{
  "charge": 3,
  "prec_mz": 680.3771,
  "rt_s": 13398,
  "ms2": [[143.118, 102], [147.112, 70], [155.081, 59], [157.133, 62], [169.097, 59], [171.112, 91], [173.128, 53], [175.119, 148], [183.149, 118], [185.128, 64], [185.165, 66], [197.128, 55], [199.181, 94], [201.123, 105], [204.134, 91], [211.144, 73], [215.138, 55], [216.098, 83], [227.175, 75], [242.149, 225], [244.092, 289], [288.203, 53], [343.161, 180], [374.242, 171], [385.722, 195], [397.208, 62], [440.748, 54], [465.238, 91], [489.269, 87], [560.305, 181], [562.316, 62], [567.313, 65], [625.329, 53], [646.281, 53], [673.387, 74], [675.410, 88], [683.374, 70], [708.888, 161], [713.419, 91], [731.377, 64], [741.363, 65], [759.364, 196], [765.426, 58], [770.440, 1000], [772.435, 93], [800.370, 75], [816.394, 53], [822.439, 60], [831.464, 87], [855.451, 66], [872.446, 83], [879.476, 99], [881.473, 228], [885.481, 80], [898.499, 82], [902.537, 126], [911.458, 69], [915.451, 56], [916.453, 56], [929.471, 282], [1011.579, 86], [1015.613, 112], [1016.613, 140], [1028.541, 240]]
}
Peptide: IGPEYAGALGVLQPLADGLK(cam)
Estimated confidence: 60%
Close rivals: IGPEYAGALGVLQPLAD(cam)GLK (confidence 5%)
Same sequence; the site is what is uncertain.
Peak labels (top candidate): 143.118: a2 | 155.081: GP internal | 157.133: AL-CO internal | 171.112: b2 | 183.149: PL-CO internal | 185.128: AL internal | 204.134: y1 | 211.144: PL internal | 242.149: LQ internal | 244.092: ADG internal | 374.242: y3 | 385.722: y7++ | 397.208: b4 | 440.748: y8-H2O++ | 489.269: y4 | 560.305: y5 | 567.313: PLADGL internal | 673.387: y6 | 741.363: b8-H2O | 759.364: b8 | 770.440: y7 | 872.446: b9 | 881.473: y8-NH3 | 898.499: y8 | 911.458: b10-H2O | 929.471: b10 | 1011.579: y9 | 1028.541: b11

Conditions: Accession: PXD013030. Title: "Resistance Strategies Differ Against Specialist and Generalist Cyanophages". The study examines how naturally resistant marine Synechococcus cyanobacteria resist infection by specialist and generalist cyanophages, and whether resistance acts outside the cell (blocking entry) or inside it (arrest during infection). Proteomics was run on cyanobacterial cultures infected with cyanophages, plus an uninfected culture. Recorded for this sample: organism: Synechococcus; treatment: cyanophage infection. Digest: trypsin. Fragmentation by HCD; spectra measured on Q Exactive.